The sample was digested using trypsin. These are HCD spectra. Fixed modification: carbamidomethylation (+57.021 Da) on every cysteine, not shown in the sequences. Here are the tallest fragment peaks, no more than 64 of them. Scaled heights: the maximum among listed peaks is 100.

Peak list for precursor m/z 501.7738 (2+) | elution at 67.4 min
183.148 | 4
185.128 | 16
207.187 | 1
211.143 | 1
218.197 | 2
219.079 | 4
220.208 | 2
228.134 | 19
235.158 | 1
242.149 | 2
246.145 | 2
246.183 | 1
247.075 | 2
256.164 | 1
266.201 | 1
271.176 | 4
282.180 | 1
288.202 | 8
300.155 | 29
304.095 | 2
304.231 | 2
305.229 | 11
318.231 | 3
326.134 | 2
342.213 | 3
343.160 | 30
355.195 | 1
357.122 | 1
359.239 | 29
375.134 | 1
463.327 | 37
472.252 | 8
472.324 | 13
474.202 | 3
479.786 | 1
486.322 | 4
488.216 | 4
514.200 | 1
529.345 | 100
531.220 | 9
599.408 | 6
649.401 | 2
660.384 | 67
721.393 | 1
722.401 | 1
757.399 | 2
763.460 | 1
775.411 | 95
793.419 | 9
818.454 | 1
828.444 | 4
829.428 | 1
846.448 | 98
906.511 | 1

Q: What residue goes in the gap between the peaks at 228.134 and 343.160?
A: The spacing comes out at 115.026. That corresponds to aspartate (D), residue mass 115.027.

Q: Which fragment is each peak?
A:
internal IA 185.13
internal DM-CO 219.08
b2 228.13
internal GIA 242.15
internal DM 247.08
y2-NH3 271.18
y2 288.20
internal DMG 304.10
y3-NH3 342.21
b3 343.16
y3 359.24
internal ADMG 375.13
y4 472.32
b4 474.20
y5 529.35
b5 531.22
y6 660.38
y7-H2O 757.40
y7 775.41
y8-NH3 829.43
y8 846.45

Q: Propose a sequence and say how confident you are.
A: (carb)-LADMGIAIR (confidence 99%)

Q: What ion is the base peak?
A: The ion y5 gives the peak at m/z 529.345; it corresponds to the last 5 residues (GIAIR), charge 1+.

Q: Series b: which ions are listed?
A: b2, b3, b4 and b5.

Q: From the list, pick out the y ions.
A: y2, y3, y4, y5, y6, y7 and y8.

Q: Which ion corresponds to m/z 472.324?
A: m/z 472.324 is identified as y4, representing the last 4 residues (IAIR), charge 1+.